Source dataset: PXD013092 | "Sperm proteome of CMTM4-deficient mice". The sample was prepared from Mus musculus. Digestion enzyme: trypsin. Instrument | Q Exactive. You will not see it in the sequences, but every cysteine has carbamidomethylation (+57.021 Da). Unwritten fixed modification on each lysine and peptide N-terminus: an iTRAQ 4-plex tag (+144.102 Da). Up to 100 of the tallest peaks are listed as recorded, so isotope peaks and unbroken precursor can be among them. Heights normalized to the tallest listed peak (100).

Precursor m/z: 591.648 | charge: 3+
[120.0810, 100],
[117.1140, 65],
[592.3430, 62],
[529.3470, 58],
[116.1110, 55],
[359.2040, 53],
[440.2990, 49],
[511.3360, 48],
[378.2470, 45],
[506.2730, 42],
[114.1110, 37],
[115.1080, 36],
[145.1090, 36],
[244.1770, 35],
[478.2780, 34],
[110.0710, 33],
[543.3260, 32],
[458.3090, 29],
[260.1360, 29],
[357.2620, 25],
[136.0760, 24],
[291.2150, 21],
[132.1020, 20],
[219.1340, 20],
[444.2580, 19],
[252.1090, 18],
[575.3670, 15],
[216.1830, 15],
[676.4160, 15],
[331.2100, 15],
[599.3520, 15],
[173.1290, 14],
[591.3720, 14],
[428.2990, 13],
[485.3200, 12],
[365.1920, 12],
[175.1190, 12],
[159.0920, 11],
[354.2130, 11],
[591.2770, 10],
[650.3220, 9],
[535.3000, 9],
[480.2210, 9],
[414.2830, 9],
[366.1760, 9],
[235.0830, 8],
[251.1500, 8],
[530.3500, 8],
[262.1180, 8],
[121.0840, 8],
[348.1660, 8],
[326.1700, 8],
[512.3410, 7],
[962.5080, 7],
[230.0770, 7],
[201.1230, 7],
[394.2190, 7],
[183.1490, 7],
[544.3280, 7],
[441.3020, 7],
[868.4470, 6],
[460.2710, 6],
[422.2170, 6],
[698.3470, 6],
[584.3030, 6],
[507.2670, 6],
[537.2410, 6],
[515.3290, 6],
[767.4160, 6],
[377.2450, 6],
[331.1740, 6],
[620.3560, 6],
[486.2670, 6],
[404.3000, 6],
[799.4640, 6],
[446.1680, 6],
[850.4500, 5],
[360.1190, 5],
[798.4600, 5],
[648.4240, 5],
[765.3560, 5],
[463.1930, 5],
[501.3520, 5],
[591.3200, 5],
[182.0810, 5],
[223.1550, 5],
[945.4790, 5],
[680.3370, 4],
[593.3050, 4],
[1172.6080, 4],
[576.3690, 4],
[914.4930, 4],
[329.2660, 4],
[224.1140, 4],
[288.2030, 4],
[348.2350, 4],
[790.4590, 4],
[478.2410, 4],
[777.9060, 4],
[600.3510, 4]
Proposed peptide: VITAFNDGLNHLDSL
Reliability: 99%
Elemental formula: C76[13C]3H125N20[15N]O25
Monoisotopic mass: 1771.9226 Da
Backbone bonds with an ion: 12 of 14
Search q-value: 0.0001
Residues the ladder does not order: H11-D13
Fragment matches: y(1) (132.10); y(2) (219.13); y(5) (584.30); y(6) (698.35); y(8) (868.45); b(1) (244.18); b(2) (357.26); b(3) (458.31); b(4) (529.35); b(5) (676.42); b(6) (790.46); b(8) (962.51); b(13)(2+) (777.91); y(2)-H2O (201.12); y(6)-H2O (680.34); y(8)-H2O (850.45); b(3)-H2O (440.30); b(4)-H2O (511.34); b(8)-NH3 (945.48); b(10)-NH3 (1172.61); a(1) (216.18); a(2) (329.27); a(4) (501.35); a(5) (648.42); int LNH (365.19); int HLD (366.18); int GLNH (422.22); int LNHL (478.28); int NHLD (480.22); imm. H (110.07); imm. F (120.08); intact tag (145.11); reporter ion (114.11); reporter ion (115.11); reporter ion (116.11); reporter ion (117.11); imm. F+i (121.08); b(3)-H2O+i (441.30); b(4)-H2O+i (512.34); b(4)+i (530.35)